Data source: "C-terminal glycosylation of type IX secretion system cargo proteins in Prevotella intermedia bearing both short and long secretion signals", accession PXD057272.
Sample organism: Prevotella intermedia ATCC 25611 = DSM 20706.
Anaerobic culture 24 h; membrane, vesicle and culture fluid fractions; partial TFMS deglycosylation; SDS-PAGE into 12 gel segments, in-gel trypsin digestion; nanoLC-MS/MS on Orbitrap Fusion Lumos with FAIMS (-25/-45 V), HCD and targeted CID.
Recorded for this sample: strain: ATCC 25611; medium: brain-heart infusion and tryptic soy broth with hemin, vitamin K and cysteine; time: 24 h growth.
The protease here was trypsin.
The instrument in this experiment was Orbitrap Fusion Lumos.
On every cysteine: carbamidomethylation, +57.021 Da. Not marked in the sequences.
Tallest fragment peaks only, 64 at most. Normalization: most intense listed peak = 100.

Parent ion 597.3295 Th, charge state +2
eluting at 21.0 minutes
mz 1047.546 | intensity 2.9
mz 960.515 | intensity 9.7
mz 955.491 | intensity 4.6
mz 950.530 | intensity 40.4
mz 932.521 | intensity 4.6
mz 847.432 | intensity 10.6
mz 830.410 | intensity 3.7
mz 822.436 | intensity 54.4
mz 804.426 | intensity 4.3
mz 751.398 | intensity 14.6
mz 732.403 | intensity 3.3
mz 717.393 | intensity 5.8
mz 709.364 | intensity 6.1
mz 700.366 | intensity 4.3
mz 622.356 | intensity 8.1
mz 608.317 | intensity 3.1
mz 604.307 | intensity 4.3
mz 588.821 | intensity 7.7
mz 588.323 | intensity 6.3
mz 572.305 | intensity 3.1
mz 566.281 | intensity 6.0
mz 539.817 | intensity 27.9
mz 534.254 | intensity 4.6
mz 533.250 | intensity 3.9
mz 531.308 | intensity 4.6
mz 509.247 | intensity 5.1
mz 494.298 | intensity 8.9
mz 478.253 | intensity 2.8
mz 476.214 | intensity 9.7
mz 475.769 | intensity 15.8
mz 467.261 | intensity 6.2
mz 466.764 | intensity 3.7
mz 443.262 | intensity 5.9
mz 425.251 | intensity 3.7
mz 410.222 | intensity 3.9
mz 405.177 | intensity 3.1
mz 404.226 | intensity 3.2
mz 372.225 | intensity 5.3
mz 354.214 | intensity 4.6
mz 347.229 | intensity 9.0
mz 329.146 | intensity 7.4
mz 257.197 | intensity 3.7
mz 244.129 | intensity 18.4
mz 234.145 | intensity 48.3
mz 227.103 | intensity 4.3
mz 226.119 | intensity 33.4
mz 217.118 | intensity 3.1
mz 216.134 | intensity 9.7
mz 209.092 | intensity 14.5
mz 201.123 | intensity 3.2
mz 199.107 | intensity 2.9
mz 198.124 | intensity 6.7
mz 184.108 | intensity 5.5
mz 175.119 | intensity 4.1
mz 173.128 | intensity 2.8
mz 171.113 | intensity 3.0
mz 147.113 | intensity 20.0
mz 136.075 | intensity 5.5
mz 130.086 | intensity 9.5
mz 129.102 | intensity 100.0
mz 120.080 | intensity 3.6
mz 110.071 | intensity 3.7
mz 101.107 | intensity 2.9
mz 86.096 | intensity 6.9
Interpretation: DKKAEQFISK (99%)
Formula: C53H88N14O17; Matched intensity: 85%; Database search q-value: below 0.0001; Order not shown by the fragments: none
Fragment annotation: {"147.11": "y1", "234.15": "y2", "347.23": "y3", "494.30": "y4", "622.36": "y5", "751.40": "y6", "822.44": "y7", "950.53": "y8", "475.77": "y8(2+)", "539.82": "y9(2+)", "244.13": "b2", "372.23": "b3", "443.26": "b4", "572.31": "b5", "700.37": "b6", "847.43": "b7", "960.52": "b8", "1047.55": "b9", "129.10": "y1-H2O", "130.09": "y1-NH3", "217.12": "y2-NH3", "804.43": "y7-H2O", "932.52": "y8-H2O", "466.76": "y8-H2O(2+)", "467.26": "y8-NH3(2+)", "531.31": "y9-NH3(2+)", "226.12": "b2-H2O", "227.10": "b2-NH3", "354.21": "b3-H2O", "425.25": "b4-H2O", "830.41": "b7-NH3", "216.13": "a2", "588.32": "p-H2O(2+)", "588.82": "p-NH3(2+)", "173.13": "internal-IS-CO", "201.12": "internal-IS", "257.20": "internal-KK", "329.15": "internal-AEQ", "405.18": "internal-EQF", "476.21": "internal-AEQF", "86.10": "imm. L/I", "101.11": "imm. K", "120.08": "imm. F"}